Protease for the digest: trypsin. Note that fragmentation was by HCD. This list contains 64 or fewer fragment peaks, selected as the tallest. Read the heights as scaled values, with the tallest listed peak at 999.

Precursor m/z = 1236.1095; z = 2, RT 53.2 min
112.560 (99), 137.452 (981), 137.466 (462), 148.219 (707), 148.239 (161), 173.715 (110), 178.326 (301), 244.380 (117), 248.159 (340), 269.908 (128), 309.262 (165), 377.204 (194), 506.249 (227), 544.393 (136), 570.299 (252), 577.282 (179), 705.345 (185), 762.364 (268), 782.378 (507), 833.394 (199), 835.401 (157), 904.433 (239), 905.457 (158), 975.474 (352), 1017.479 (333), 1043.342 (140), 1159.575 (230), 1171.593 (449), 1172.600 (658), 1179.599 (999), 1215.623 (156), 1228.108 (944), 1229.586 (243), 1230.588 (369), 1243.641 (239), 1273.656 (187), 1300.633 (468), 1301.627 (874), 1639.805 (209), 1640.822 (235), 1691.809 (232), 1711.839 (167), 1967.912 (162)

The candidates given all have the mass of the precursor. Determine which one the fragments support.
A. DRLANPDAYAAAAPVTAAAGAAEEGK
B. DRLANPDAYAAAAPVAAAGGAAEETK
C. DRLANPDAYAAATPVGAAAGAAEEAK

Choose B, DRLANPDAYAAAAPVAAAGGAAEETK. How many b and y ions match? 6 for A, 14 for B and 3 for C.

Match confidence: 0.99
Annotated peaks: 782.378 is b7, 1300.633 is b13, 1171.593 is y13, 975.474 is y11, 248.159 is y2, 762.364 is y8, 570.299 is b5, 1229.586 is b12, 904.433 is y10, 506.249 is y4, 833.394 is y9, 377.204 is y3, 705.345 is y7, 577.282 is y5, 835.401 is b8-H2O